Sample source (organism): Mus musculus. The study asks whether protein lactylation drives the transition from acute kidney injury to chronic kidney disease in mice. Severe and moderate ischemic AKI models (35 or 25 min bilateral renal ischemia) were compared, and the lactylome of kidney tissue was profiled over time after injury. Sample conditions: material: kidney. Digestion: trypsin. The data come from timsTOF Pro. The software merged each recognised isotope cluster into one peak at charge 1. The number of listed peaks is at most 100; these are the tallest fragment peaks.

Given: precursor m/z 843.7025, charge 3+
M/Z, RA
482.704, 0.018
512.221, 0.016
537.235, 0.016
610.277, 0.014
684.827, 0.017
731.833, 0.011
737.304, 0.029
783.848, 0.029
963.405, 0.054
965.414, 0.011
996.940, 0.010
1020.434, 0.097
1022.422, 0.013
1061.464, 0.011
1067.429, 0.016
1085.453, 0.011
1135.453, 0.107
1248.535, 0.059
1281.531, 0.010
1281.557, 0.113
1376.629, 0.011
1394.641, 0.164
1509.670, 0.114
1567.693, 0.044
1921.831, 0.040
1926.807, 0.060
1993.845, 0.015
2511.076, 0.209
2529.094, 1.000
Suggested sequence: ATFGC(cam)HETYK(hib)LDGPEEAEC(cam)TK
Confidence: 0.40
Peak identities: 537.235: y4; 737.304: y6; 963.405: y8; 1020.434: y9; 1135.453: y10; 1248.535: y11; 731.833: y12(2+); 1067.429: b9; 1281.557: b10; 1394.641: b11; 1509.670: b12; 783.848: b13(2+); 1921.831: b16; 996.940: b17(2+); 1061.464: b18(2+); 1376.629: b11-18; 2529.094: p